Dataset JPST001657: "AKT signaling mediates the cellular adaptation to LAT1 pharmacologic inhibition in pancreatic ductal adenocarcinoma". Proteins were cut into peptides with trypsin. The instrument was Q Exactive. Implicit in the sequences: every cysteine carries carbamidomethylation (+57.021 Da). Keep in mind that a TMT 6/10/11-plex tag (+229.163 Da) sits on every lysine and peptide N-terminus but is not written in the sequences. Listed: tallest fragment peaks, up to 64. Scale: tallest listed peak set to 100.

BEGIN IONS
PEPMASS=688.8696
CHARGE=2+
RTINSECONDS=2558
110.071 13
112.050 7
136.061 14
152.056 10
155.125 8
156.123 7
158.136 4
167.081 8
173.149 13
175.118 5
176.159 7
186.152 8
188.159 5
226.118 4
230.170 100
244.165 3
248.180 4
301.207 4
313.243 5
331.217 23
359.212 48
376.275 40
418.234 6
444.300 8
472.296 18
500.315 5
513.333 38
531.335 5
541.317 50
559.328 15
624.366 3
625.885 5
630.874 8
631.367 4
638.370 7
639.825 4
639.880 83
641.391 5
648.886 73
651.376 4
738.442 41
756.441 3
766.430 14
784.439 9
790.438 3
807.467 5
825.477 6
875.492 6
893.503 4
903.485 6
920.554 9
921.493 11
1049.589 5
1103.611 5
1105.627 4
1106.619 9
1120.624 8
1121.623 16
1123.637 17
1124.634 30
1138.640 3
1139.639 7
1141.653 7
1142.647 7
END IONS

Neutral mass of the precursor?
1375.725 Da, from (m/z − 1.00728) × 2.

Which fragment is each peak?
376.275 -> y1, 513.333 -> y2, 641.391 -> y3, 738.442 -> y4, 359.212 -> b1, 472.296 -> b2, 624.366 -> y3-NH3, 807.467 -> y5-H3PO4, 920.554 -> y6-H3PO4, 541.317 -> b3-H3PO4, 638.370 -> b4-H3PO4, 766.430 -> b5-H3PO4, 903.485 -> b6-H3PO4, 331.217 -> a1, 444.300 -> a2, 639.880 -> prec-H3PO4++, 226.118 -> int. PQ, 110.071 -> H immonium, 230.170 -> tag ion

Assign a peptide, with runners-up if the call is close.
ELS[Phospho]PQHK, probability 99%

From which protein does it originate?
Leucine zipper protein 1 (LUZP1, Q86V48), residues 392 to 398.

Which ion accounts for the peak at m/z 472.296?
Ion: b2. m/z: 472.296. Corresponds to the first 2 residues (EL), charge 1+.

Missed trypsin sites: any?
No, none.